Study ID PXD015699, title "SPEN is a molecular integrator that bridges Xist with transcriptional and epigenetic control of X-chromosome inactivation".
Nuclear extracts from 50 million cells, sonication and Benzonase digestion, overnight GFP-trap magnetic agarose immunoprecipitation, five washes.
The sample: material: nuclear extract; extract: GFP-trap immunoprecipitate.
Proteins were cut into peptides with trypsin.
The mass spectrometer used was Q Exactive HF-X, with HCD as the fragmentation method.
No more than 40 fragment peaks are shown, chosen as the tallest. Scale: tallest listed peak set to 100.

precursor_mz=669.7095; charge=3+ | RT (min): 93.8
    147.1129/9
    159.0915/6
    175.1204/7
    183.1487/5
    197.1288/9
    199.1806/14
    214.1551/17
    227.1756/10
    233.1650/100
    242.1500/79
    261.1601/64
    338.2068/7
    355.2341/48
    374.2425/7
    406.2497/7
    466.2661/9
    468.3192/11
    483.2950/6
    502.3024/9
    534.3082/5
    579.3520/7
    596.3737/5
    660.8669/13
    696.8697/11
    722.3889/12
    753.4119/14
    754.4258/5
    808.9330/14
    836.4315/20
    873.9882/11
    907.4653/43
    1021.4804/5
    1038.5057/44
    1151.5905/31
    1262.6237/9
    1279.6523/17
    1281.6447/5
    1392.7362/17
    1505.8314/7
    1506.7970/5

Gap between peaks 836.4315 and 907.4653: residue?
The distance between the peaks is 71.0338, which fits the residue mass of alanine (A), 71.0371.

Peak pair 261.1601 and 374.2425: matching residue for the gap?
With a residue mass of 113.0841, leucine or isoleucine (L/I) matches the gap of 113.0824.

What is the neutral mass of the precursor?
M = (m/z − 1.00728) × 3 = 2006.107 Da.

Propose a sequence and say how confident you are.
FLIQILQLMANSTQMKK
Posterior probability: 99%

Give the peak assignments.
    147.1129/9 [y1]
    159.0915/6 [none]
    175.1204/7 [none]
    183.1487/5 [none]
    197.1288/9 [none]
    199.1806/14 [int LI-CO]
    214.1551/17 [int IQ-CO]
    227.1756/10 [int LI]
    233.1650/100 [a2]
    242.1500/79 [int IQ]
    261.1601/64 [b2]
    338.2068/7 [none]
    355.2341/48 [int LIQ]
    374.2425/7 [b3]
    406.2497/7 [y3]
    466.2661/9 [none]
    468.3192/11 [int LIQI]
    483.2950/6 [int QILQ]
    502.3024/9 [b4]
    534.3082/5 [y4]
    579.3520/7 [none]
    596.3737/5 [none]
    660.8669/13 [none]
    696.8697/11 [y12++]
    722.3889/12 [y6]
    753.4119/14 [y13++]
    754.4258/5 [none]
    808.9330/14 [y14-NH3++]
    836.4315/20 [y7]
    873.9882/11 [y15++]
    907.4653/43 [y8]
    1021.4804/5 [y9-NH3]
    1038.5057/44 [y9]
    1151.5905/31 [y10]
    1262.6237/9 [y11-NH3]
    1279.6523/17 [y11]
    1281.6447/5 [none]
    1392.7362/17 [y12]
    1505.8314/7 [y13]
    1506.7970/5 [none]